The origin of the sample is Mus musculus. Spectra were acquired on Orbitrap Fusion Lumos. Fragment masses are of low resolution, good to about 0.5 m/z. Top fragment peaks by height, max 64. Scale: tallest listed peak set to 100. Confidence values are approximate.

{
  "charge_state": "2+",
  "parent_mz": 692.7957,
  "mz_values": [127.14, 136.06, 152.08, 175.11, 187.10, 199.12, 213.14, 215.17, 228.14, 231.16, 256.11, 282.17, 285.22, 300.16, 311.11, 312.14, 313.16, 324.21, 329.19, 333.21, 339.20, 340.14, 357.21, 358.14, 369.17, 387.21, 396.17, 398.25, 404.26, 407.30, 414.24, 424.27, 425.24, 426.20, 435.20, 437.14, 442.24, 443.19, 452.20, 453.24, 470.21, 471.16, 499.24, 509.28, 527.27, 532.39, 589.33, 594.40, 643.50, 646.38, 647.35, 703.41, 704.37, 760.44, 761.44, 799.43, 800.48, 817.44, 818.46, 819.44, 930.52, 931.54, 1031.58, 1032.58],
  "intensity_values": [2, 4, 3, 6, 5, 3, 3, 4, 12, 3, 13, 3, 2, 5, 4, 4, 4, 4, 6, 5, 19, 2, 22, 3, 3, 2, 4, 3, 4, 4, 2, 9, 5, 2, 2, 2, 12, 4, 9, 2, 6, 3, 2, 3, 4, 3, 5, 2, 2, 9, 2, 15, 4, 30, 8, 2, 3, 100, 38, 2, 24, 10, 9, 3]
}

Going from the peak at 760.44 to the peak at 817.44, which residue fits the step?
The separation is 57.00, consistent with glycine (G) at residue mass 57.02.

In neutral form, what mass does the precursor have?
A neutral mass of 1383.577 Da follows from (m/z − 1.00728) × 2.

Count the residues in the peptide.
Residue count: 16.

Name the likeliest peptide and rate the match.
1) GS[+79.9663]ETLGGGGGGAAGTR | 98%

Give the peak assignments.
127.14  b2-H3PO4
175.11  y1
256.11  b3-H3PO4
333.21  y3
357.21  b4-H3PO4
358.14  b4-H3PO4 isotope
387.21  y4-NH3
404.26  y4
437.14  b4-H2O
470.21  b5-H3PO4
471.16  b5-H3PO4 isotope
527.27  b6-H3PO4
532.39  y6
589.33  y7
646.38  y8
647.35  y8 isotope
703.41  y9
704.37  y9 isotope
760.44  y10
761.44  y10 isotope
799.43  y11-H2O
800.48  y11-NH3
817.44  y11
818.46  y11 isotope
930.52  y12
931.54  y12 isotope
1031.58  y13
1032.58  y13 isotope